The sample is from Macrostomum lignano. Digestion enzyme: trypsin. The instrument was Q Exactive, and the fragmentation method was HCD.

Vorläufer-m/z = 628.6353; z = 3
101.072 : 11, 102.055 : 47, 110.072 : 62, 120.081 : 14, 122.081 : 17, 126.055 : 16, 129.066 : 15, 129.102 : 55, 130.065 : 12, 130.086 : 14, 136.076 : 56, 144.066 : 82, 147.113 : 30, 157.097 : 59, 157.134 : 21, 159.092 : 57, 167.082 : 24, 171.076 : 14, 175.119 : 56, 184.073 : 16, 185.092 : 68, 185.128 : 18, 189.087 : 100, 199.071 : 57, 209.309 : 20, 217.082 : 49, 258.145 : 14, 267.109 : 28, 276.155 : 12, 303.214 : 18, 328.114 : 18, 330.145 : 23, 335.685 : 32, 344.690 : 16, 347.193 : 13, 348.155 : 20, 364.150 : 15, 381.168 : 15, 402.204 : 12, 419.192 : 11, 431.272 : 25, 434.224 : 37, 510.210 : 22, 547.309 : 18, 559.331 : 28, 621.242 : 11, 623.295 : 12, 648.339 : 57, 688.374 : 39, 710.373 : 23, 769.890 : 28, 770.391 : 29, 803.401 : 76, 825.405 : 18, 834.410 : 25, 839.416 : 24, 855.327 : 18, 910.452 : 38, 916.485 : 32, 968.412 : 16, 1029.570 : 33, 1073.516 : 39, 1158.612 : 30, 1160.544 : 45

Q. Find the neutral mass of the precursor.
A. Subtract 1.00728 from the m/z and multiply the result by 3: 1882.884 Da.

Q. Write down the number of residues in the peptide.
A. 15 residues long.

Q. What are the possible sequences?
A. DTEGWHELIDEQQKR, 99%

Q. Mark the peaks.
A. {"imm(Q)": 101.072, "imm(E)": 102.055, "imm(H)": 110.072, "imm(W)": 159.092, "y1": 175.119, "a2": 189.087, "b2-18": 199.071, "b2": 217.082, "HE internal": 267.109, "y2": 303.214, "b3-18": 328.114, "y5-18^2": 335.685, "y5^2": 344.690, "GWH internal": 381.168, "y6^2": 402.204, "y3": 431.272, "EGWH internal": 510.210, "y4": 559.331, "y10^2": 648.339, "y5": 688.374, "y12^2": 769.890, "y12^2 isotope": 770.391, "y6": 803.401, "y13-18^2": 825.405, "y13^2": 834.410, "b7": 855.327, "y7": 916.485, "b8": 968.412, "y8": 1029.570, "y9": 1158.612}
Further peaks fit a co-eluting peptide: PSYAEYLSAEK [z=2] - y1 147.113, b2 185.092, y2 276.155, y3 347.193, b3 348.155, b4 419.192, y4 434.224, y5 547.309, y6 710.373, y7 839.416, y8 910.452, y9 1073.516, y10 1160.544